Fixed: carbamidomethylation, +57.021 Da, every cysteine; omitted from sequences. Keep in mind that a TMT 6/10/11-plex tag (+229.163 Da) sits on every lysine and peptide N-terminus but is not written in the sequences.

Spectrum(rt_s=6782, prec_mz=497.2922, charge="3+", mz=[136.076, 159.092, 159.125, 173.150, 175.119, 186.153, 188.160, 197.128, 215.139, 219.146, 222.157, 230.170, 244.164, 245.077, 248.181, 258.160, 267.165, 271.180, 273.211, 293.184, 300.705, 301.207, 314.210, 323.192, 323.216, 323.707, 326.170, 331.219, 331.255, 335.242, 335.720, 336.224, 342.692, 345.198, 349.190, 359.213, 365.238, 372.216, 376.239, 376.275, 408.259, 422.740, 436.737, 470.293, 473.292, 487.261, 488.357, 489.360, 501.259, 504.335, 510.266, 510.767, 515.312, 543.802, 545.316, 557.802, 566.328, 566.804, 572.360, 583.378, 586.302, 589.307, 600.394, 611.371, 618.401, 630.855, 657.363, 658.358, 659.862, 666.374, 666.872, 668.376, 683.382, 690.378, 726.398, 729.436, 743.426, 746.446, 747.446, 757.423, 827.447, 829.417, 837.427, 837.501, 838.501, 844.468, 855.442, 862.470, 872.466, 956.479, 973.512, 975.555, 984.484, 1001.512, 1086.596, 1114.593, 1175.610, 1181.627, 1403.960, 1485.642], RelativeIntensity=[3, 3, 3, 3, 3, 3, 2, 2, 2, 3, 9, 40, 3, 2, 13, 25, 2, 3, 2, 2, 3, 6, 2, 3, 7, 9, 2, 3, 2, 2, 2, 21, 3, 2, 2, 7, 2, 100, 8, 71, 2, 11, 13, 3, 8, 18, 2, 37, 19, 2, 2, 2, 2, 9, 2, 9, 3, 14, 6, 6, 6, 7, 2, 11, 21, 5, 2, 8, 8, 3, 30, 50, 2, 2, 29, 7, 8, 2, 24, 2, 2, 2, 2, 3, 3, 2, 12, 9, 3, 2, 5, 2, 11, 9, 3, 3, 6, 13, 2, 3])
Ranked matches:
#1 ERLDEELK | 0.99
Modified residues: only the fixed ones; Precursor mass error: -0.4 ppm; Backbone bonds with an ion: 7 of 7; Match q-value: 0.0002
Marked peaks: b4++ = 372.216; y1+ = 376.275; whole tag = 230.170; y2+ = 489.360; b4-NH3+ = 726.398; b2++ = 258.160; y4+ = 747.446; y3+ = 618.401; b6++ = 501.259; b5++ = 436.737; b5-NH3+ = 855.442; b6-NH3+ = 984.484; b3-NH3+ = 611.371; b7++ = 557.802; y5+ = 862.470; b6+ = 1001.512; b4+ = 743.426; y4-H2O+ = 729.436; b1+ = 359.213; a6+ = 973.512; b5+ = 872.466; b7+ = 1114.593; a1+ = 331.219; y7++ = 566.328; a7+ = 1086.596; y3-H2O+ = 600.394; y5-H2O+ = 844.468; b2+ = 515.312; internal-DE = 245.077; y6+ = 975.555

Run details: organism=Homo sapiens. Sample details: material: lung tissue; clinical group: never-smoker lung adenocarcinoma without EGFR or ALK alteration; extract: tryptic peptides, high-pH reversed-phase fraction, global proteome; fraction: 17. The protease here was trypsin. Instrument: Q Exactive, HCD.